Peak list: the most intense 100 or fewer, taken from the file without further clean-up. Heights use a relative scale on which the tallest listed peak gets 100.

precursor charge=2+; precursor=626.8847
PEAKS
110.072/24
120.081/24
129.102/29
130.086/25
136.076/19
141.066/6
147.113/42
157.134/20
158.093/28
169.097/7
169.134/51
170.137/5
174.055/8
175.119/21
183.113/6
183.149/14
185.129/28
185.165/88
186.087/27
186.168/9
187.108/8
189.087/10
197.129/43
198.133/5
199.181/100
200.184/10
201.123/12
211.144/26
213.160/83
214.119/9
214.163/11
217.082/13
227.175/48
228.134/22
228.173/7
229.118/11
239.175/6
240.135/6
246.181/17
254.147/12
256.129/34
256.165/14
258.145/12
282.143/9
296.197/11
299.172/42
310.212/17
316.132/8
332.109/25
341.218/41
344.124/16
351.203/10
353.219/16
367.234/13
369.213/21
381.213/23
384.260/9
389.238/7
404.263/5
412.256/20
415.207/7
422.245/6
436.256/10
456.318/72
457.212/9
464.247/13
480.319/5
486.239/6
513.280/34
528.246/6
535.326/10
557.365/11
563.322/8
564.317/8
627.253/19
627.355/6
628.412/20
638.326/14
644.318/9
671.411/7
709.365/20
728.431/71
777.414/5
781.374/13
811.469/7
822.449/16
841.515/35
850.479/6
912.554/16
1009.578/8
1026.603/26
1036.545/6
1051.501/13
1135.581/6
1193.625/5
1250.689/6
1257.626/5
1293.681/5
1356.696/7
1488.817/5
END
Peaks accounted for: 147.113 is y1 +K | 246.181 is y2 +V | 456.318 is y4 +PL | 557.365 is y5 +T | 671.411 is y6 +N | 728.431 is y7 +G | 841.515 is y8 +I | 912.554 is y9 +A | 1026.603 is y10 +N | 227.175 is b2 +IL | 341.218 is b3 +N | 412.256 is b4 +A | 129.102 is y1-H2O | 130.086 is y1-NH3 | 228.173 is y2-H2O | 199.181 is a2 | 384.260 is a4 | 299.172 is int(LNA) | 310.212 is int(PLV) | 200.184 is a2 iso1
Rank 1: ILNAIGNTPLVK
Certainty: 0.99
Modified residues: none
Molecular formula: C57H101N15O16
Error: -0.2 ppm
Observed mass: 1251.755 Da
Peptide ends: one end was not made by the enzyme
Order taken from the database: P9-L10

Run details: The study's record names Spodoptera frugiperda and Trichoplusia ni. Conditions of this sample: strain: Sf21; material: cells; extract: tryptic peptides, high pH reversed-phase prefractionated; method: MaxQuant Andromeda peak list, HCD FTMS. The enzyme used for digestion was trypsin. These are deconvoluted peaks, so an ion of higher charge, the precursor included, can appear at its 1+ m/z.